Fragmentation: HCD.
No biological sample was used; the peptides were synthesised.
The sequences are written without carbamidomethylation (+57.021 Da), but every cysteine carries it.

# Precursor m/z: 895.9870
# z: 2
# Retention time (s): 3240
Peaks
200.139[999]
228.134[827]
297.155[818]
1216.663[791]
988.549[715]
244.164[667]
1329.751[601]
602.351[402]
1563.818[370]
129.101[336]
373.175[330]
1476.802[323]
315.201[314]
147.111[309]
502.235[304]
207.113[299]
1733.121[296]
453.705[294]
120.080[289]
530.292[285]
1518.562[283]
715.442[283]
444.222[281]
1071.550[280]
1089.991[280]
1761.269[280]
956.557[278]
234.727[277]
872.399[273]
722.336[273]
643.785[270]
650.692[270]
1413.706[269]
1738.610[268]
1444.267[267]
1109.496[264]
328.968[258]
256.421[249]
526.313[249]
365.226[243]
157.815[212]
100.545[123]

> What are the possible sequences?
{"NLSFLDLCLISVTAPK": 0.99}

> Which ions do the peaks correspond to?
ion	m/z
y1	147.111
y2	244.164
y3	315.201
y6	602.351
y7	715.442
y9	988.549
y11	1216.663
y12	1329.751
y14	1563.818
b2	228.134
b13	1476.802
y1-H2O	129.101
b3-H2O	297.155
b4-H2O	444.222
a2	200.139
internal LDLC	502.235
Imm-F	120.080